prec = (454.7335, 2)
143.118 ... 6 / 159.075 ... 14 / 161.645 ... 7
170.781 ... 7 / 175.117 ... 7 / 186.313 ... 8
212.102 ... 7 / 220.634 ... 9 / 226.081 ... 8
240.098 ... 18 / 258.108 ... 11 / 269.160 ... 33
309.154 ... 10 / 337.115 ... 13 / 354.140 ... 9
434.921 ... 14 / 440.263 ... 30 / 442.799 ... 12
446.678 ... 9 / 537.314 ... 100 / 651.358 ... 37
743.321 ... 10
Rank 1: EQNPPPAR, 95%
Modified residues: none; Theoretical neutral mass: 907.4512 Da; Precursor error: +1.4 ppm; Bonds covered: 4 of 7; Protein match: TP53-binding protein 1 (TP53BP1, Q12888); Location: 251-258; Species: Homo sapiens; Observed mass: 907.452 Da
Peak assignments: 175.117 is y1, 440.263 is y4, 220.634 is y4^2, 537.314 is y5, 269.160 is y5^2, 651.358 is y6, 258.108 is b2, 240.098 is b2-H2O, 354.140 is b3-H2O, 212.102 is internal NP, 309.154 is internal NPP

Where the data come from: This sample is of Homo sapiens origin. Conditions of this sample: strain: HCT116; material: cells; treatment: doxorubicin and biotin; dose: doxorubicin 1 µM; biotin 50 µM; time: 24 h; medium: McCoy's 5A with dialyzed FBS; extract: streptavidin enrichment of biotinylated proteins. Enzyme used for proteolysis: trypsin. The data come from Q Exactive. The peak lists were processed by MaxQuant, which moves fragments of known charge to their 1+ m/z.